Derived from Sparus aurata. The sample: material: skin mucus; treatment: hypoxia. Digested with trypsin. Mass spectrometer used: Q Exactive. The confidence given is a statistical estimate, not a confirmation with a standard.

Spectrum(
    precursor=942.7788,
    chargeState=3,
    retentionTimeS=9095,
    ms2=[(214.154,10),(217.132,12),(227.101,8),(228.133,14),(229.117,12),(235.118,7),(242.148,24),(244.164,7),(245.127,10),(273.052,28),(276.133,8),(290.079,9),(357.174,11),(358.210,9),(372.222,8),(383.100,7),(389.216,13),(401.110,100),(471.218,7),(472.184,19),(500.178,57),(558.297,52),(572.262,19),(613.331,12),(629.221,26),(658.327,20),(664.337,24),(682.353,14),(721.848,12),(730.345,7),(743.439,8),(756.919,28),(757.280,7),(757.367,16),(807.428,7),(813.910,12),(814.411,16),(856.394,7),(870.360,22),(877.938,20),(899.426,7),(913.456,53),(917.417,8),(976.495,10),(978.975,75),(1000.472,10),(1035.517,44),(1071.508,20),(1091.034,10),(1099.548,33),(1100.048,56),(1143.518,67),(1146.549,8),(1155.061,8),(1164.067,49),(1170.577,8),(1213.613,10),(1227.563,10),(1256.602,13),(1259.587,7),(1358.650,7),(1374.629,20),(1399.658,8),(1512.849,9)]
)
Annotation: y_5 (558.297), y_7 (730.345), y_13²⁺ (664.337), y_14²⁺ (721.848), y_15²⁺ (757.367), y_16²⁺ (813.910), y_17²⁺ (877.938), y_18²⁺ (913.456), y_19²⁺ (978.975), y_20²⁺ (1035.517), y_21²⁺ (1099.548), y_22²⁺ (1164.067), y_23²⁺ (1213.613), b_2 (273.052), b_3 (401.110), b_4 (500.178), b_5 (629.221), b_6 (757.280), b_7 (870.360), y_21-NH3²⁺ (1091.034), y_22-H2O²⁺ (1155.061), b_3-H2O (383.100), a_4 (472.184), int. QL-CO (214.154), int. QV (228.133), int. VE (229.117), int. QL (242.148), int. EQV (357.174), y_16²⁺ M+1 (814.411), y_21²⁺ M+1 (1100.048)
Interpretation: C[Pyro-carbamidomethyl]EQVEQLMAQLADLAARGEGDSPQAR (0.75)